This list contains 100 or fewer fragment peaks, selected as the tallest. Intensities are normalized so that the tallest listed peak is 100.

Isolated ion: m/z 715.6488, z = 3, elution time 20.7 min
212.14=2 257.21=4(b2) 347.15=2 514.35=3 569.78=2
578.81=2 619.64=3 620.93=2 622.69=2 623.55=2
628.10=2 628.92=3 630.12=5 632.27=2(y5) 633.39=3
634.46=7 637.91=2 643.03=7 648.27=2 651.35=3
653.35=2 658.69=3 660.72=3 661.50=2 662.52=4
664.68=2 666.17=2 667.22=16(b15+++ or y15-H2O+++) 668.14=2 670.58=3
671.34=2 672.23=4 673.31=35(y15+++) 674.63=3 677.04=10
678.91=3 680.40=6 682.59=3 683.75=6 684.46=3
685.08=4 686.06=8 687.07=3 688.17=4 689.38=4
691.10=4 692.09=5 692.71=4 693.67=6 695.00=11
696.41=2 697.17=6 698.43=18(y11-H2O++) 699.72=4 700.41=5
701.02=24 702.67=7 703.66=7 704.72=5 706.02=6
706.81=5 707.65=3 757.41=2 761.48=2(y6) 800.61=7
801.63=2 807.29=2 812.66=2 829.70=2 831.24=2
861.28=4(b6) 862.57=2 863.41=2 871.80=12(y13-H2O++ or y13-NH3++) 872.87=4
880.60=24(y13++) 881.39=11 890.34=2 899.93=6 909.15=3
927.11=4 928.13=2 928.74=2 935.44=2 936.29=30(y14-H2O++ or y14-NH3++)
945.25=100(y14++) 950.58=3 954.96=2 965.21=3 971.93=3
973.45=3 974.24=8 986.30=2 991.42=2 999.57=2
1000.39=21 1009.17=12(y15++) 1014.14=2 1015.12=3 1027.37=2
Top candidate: [Carbamidomethyl]-AKEC[Carbamidomethyl]WEQEHEEREAEK
ID confidence: possible, 40%
Lower-ranked matches: AK[Carbamidomethyl]EC[Carbamidomethyl]WEQEHEEREAEK (unlikely, 30%)
The peaks do not settle the modification site.
Observed mass: 2143.925 Da

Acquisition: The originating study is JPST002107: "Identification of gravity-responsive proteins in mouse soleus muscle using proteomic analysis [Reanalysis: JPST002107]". Derived from Mus musculus. Recorded for this sample: strain: C57BL/6J; material: soleus muscle; treatment: hypergravity. The protein sample was treated with trypsin for digestion. The mass spectrometer used for acquisition was LTQ Orbitrap Elite. MS2 resolution: low (0.5 m/z tolerance).